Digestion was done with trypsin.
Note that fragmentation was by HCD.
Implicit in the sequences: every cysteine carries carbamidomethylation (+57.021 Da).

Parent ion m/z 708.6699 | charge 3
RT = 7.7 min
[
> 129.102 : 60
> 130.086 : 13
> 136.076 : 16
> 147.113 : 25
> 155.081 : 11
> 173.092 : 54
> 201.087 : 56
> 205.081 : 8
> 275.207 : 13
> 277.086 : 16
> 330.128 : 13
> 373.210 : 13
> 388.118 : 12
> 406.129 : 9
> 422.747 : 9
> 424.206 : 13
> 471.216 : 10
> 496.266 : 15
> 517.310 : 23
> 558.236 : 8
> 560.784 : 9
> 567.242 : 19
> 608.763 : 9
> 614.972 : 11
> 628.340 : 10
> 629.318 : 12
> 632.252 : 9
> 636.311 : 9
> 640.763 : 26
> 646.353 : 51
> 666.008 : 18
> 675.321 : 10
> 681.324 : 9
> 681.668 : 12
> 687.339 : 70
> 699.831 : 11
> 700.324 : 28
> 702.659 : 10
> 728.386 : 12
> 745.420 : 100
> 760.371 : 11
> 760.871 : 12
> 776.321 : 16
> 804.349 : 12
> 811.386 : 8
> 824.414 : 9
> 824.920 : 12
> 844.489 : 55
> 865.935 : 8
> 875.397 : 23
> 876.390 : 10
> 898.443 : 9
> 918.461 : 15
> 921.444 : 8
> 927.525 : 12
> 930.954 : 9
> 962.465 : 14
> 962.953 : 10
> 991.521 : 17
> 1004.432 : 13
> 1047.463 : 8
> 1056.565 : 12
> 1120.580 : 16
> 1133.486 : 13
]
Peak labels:
y1: 147.11
y2: 275.21
y4: 517.31
y5: 646.35
y6: 745.42
y6++: 373.21
y7: 844.49
y7++: 422.75
y8: 991.52
y8++: 496.27
y9: 1120.58
y9++: 560.78
y13++: 760.37
y14++: 824.41
y16++: 962.47
b2: 201.09
b3: 330.13
b7: 776.32
b8: 875.40
b9: 1004.43
b10: 1133.49
b10++: 567.24
b11++: 640.76
b14++: 804.35
y1-H2O: 129.10
y1-NH3: 130.09
y5-H2O: 628.34
y5-NH3: 629.32
y6-NH3: 728.39
y8-CH4SO: 927.53
y9-CH4SO: 1056.57
b10-H2O++: 558.24
b11-NH3++: 632.25
a2: 173.09
prec-CH4SO+++: 687.34
prec-H2O+++: 702.66
internal-EM[+15.9949]: 277.09
internal-EEM[+15.9949]-H2O: 388.12
internal-EEM[+15.9949]: 406.13
internal-VENQ: 471.22
y13++ isotope: 760.87
y14++ isotope: 824.92
Leading candidate: AEEM[+15.9949]KGNVEEM[+15.9949]VVENQKK, probability 99%
Molecular formula: C86H146N24O34S2
Precursor error: +0.2 ppm
Intensity explained: 79%
Observed mass: 2122.988 Da
Residues whose order the peaks leave open: A1-E2, G6-N7, N15-Q16